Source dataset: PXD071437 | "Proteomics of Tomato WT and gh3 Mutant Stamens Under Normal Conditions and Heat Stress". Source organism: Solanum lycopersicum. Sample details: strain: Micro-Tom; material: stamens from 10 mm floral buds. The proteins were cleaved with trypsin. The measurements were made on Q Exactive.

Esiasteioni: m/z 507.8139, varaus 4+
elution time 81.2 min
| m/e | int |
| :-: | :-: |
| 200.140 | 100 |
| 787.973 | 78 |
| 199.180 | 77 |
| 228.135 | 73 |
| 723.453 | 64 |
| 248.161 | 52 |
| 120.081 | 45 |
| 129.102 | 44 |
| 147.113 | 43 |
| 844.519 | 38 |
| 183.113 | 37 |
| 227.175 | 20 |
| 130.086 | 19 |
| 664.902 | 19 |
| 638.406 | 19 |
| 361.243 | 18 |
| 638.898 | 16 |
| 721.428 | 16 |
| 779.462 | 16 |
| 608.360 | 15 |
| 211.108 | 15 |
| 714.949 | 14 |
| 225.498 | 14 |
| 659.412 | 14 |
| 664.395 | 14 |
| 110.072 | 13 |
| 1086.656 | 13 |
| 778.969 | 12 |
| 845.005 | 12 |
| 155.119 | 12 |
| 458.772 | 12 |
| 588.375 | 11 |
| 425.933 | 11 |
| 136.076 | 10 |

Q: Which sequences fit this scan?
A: ILNLEGLHRPLLAVQLTK
Confidence: 99%

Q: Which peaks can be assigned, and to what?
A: 110.072 = imm(H); 129.102 = y(1)-H2O; 130.086 = y(1)-NH3; 147.113 = y(1); 199.180 = a(2); 200.140 = internal LN-CO; 227.175 = b(2); 228.135 = internal LN; 248.161 = y(2); 361.243 = y(3); 425.933 = y(11)+++; 588.375 = y(5); 638.406 = y(11)++; 659.412 = y(6); 714.949 = y(13)-NH3++; 723.453 = y(13)++; 778.969 = y(14)-H2O++; 779.462 = y(14)-NH3++; 787.973 = y(14)++; 844.519 = y(15)++

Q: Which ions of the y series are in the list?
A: y1, y2, y3, y5, y6, y11, y13, y14 and y15.

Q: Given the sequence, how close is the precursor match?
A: The m/z calculates to 507.8137, so the error is +0.5 ppm.